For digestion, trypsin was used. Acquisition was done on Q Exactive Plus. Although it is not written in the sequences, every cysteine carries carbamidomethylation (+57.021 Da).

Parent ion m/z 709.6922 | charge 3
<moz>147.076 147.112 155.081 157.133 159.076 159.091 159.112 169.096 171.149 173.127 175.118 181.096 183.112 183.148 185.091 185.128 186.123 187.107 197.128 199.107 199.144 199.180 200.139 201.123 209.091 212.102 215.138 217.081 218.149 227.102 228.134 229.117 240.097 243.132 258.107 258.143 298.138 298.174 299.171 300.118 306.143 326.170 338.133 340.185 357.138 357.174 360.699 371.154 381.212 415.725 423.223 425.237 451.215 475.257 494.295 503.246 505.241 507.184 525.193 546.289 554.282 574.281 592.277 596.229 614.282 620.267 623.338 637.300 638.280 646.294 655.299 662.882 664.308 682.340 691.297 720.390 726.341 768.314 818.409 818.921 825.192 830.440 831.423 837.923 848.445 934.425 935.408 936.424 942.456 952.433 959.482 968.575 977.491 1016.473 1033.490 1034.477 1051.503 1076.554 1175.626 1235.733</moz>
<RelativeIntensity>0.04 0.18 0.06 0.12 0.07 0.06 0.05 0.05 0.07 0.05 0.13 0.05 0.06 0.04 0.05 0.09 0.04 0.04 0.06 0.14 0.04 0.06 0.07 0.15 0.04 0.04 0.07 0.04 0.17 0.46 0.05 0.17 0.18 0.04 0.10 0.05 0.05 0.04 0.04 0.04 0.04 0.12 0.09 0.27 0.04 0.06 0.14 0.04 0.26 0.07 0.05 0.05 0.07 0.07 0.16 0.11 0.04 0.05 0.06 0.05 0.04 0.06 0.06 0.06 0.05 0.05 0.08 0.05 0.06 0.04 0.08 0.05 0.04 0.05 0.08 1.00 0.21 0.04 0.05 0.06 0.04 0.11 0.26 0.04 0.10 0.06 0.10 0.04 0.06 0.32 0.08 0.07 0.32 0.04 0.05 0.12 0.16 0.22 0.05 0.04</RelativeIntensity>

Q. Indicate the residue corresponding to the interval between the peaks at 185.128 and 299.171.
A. They sit 114.043 apart, and that matches asparagine (N) (residue mass 114.043).

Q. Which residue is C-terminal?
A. The residue is lysine (K).

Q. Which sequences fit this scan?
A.
- LANGPSDAPEVVEQPELYAK, 99%

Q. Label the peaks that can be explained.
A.
720.390	y6
227.102	int(PE)
952.433	b10
977.491	y8
340.185	int(PEL)
381.212	y3
831.423	y7-NH3
1076.554	y9
726.341	b8
240.097	int(EQ-H2O)
147.112	y1
218.149	y2
229.117	int(EV)
1051.503	b11
494.295	y4
201.123	y2-NH3
360.699	y6++
199.107	int(PE-CO)
326.170	int(PEV)
157.133	a2
1034.477	b11-NH3
830.440	y7-H2O
503.246	int(PELY)
848.445	y7
935.408	b10-NH3
258.107	int(EQ)
185.128	b2
655.299	b7
959.482	y8-H2O
623.338	y5
415.725	y7-H2O++
215.138	int(EL-CO)
200.139	y2-H2O
171.149	int(VV-CO)
574.281	int(PELYA)
638.280	b7-NH3
934.425	b10-H2O
357.174	int(VEQ)
155.081	int(GP)
682.340	int(PEVVEQ)
169.096	int(AP)
1175.626	y10
1033.490	b11-H2O
185.091	int(PS)
425.237	int(PEVV)
298.138	int(APE)
299.171	b3
554.282	int(PEVVE)
300.118	int(PSD)
371.154	int(PSDA)
209.091	int(PE-H2O)
243.132	int(EL)
357.138	int(GPSD)
199.144	int(VV)

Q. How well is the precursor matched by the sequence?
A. Computed m/z 709.6917, giving +0.8 ppm error.

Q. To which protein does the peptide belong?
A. CRAL-TRIO domain-containing protein (PTTT1_LOCUS11719, A0A8J9X0J1), residues 104 to 123.

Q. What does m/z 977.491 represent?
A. That peak, m/z 977.491, is y8: the last 8 residues (EQPELYAK), charge 1+.

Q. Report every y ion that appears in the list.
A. y1, y2, y3, y4, y5, y6, y7, y8, y9 and y10.